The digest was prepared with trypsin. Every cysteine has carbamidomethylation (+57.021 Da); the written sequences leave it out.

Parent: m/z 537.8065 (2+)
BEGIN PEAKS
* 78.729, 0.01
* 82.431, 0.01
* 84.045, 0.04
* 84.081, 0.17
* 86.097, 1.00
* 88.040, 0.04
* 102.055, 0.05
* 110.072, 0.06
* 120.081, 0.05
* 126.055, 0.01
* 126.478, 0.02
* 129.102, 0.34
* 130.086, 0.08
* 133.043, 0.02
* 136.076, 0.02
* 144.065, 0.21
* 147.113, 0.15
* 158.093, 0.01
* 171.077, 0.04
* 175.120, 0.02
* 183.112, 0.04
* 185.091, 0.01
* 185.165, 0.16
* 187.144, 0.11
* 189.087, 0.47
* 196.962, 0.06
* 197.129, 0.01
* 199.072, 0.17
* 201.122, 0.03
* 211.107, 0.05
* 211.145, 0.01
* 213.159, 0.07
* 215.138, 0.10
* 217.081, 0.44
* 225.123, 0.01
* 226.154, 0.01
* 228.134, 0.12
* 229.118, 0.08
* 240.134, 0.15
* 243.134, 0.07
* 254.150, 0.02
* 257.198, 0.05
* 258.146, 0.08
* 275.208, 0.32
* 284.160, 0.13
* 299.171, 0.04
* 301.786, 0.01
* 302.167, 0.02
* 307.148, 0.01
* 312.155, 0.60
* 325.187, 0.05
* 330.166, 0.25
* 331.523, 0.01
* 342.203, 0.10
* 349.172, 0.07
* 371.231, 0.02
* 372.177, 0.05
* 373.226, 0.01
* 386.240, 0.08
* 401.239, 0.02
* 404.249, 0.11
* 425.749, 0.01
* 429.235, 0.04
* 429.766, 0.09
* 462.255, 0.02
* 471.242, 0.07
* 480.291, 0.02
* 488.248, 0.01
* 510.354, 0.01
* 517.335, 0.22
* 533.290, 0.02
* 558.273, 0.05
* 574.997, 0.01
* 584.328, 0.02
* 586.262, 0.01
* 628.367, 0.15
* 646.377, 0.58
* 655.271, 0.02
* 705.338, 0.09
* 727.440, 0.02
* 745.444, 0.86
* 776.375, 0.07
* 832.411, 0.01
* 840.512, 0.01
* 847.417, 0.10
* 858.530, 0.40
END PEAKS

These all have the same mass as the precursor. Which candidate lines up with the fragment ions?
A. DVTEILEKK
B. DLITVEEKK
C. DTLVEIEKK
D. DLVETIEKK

Choice C, DTLVEIEKK. Matching the b and y ions to the spectrum gives 6 for A, 7 for B, 14 for C and 7 for D.

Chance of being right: 99%
Peak identities:
mz,ion
86.097,immonium L/I
745.444,y6
312.155,b3-H2O
646.377,y5
189.087,a2
217.081,b2
858.530,y7
129.102,y1-H2O
275.208,y2
330.166,b3
517.335,y4
199.072,b2-H2O
84.081,immonium K-NH3
185.165,int(LV-CO)
628.367,y5-H2O
240.134,int(EK-H2O)
147.113,y1
404.249,y3
187.144,int(TL-CO)
342.203,int(LVE)
215.138,int(TL)
429.766,y7++
258.146,int(EK)
386.240,y3-H2O
130.086,y1-NH3
229.118,int(VE)
243.134,int(EI)
213.159,int(LV)
471.242,int(VEIE)
102.055,immonium E
257.198,y2-H2O
558.273,b5
211.107,int(VE-H2O)
372.177,int(EIE)
88.040,a1
84.045,immonium E-H2O
429.235,b4
201.122,int(VE-CO)
480.291,y8++
371.231,int(IEK)
401.239,a4
727.440,y6-H2O
197.129,int(TL-H2O)
373.226,y6++
225.123,int(EI-H2O)
840.512,y7-H2O